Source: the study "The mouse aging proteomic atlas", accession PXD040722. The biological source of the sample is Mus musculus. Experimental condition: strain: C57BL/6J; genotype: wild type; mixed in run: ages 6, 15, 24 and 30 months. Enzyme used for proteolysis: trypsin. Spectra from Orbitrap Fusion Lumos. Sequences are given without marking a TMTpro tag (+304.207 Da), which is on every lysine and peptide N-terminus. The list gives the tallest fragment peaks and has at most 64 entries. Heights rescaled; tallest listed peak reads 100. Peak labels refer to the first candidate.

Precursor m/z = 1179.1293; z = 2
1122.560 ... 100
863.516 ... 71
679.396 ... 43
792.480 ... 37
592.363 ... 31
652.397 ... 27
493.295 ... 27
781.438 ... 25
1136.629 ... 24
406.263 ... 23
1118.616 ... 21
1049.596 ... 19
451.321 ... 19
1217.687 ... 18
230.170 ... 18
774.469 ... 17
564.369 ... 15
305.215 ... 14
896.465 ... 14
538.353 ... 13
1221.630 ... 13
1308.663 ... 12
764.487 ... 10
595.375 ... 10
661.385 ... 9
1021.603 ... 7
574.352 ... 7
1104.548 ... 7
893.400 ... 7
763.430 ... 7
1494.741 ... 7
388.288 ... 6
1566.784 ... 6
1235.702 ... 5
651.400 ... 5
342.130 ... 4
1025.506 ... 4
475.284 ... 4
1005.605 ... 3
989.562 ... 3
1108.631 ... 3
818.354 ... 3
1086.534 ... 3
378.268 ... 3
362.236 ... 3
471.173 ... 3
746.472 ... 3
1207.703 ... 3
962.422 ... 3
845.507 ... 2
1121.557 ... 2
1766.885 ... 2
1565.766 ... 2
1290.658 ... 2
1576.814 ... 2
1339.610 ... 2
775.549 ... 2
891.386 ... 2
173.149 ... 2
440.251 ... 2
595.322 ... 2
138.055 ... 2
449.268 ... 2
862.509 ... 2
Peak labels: 451.321 y1 +K | 538.353 y2 +S | 595.375 y3 +G | 652.397 y4 +G | 781.438 y5 +E | 896.465 y6 +D | 1025.506 y7 +E | 1122.560 y8 +P | 1221.630 y9 +V | 1308.663 y10 +S | 1494.741 y11 +W | 1565.766 y12 +A | 406.263 b1 +T | 493.295 b2 +S | 592.363 b3 +V | 679.396 b4 +S | 792.480 b5 +L | 863.516 b6 +A | 1049.596 b7 +W | 1136.629 b8 +S | 1235.702 b9 +V | 1576.814 b12 +PED | 763.430 y5-H2O | 1104.548 y8-H2O | 1290.658 y10-H2O | 475.284 b2-H2O | 574.352 b3-H2O | 661.385 b4-H2O | 774.469 b5-H2O | 845.507 b6-H2O | 1118.616 b8-H2O | 1217.687 b9-H2O | 378.268 a1 | 564.369 a3 | 651.400 a4 | 764.487 a5 | 1021.603 a7 | 1108.631 a8 | 1207.703 a9 | 342.130 int PED | 471.173 int PEDE | 305.215 tag ion
Peptide matches:
* TSVSLAWSVPEDEGGSK | confident
Modified residues: only the fixed ones; Chemical formula: C91[13C]14H167N21[15N]4O35; Monoisotopic mass: 2356.2408 Da; Matched intensity: 90%; Backbone bonds with an ion: 16 of 16; Organism: Mus musculus; Precursor neutral mass: 2356.244 Da; Order taken from the database: none